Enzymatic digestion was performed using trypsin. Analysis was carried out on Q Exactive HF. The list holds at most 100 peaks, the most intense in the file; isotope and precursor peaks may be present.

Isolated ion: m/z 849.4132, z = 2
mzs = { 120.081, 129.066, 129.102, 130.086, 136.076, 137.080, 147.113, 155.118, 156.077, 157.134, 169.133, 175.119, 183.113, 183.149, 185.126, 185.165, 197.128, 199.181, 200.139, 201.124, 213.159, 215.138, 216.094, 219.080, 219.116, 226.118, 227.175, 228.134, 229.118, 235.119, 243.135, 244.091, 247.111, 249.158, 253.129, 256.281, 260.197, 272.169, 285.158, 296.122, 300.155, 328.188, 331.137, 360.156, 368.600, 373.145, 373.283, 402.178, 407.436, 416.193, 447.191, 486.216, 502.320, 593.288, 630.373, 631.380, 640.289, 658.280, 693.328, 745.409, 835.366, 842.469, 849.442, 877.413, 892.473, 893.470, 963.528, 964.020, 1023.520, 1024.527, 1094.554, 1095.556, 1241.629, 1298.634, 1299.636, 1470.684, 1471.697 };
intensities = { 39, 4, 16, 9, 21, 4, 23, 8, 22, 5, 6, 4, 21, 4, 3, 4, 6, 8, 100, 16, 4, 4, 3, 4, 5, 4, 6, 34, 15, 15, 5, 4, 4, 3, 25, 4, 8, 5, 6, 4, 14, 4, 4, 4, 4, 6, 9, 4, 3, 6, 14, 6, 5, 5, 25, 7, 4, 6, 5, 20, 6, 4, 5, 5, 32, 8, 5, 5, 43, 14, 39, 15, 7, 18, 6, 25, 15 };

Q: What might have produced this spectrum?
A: NLGDGFAMFDGAELIK [very high]

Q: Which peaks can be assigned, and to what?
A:
m/z 147.113: y1
m/z 260.197: y2
m/z 373.283: y3
m/z 502.320: y4
m/z 630.373: y6
m/z 745.409: y7
m/z 892.473: y8
m/z 1023.520: y9
m/z 1094.554: y10
m/z 1241.629: y11
m/z 1298.634: y12
m/z 1470.684: y14
m/z 228.134: b2
m/z 285.158: b3
m/z 129.102: y1-H2O
m/z 130.086: y1-NH3
m/z 658.280: b7-NH3
m/z 200.139: a2
m/z 129.066: internal GA
m/z 199.181: internal LI-CO
m/z 215.138: internal EL-CO
m/z 227.175: internal LI
m/z 243.135: internal EL
m/z 244.091: internal DGA
m/z 120.081: imm(F)
m/z 631.380: y6 isotope
m/z 893.470: y8 isotope
m/z 1024.527: y9 isotope
m/z 1095.556: y10 isotope
m/z 1299.636: y12 isotope
m/z 1471.697: y14 isotope

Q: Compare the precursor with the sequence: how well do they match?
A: Using the theoretical m/z of 849.4138, one obtains an error of -0.7 ppm.

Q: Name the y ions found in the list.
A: y1, y2, y3, y4, y6, y7, y8, y9, y10, y11, y12 and y14.

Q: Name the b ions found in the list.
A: b2 and b3.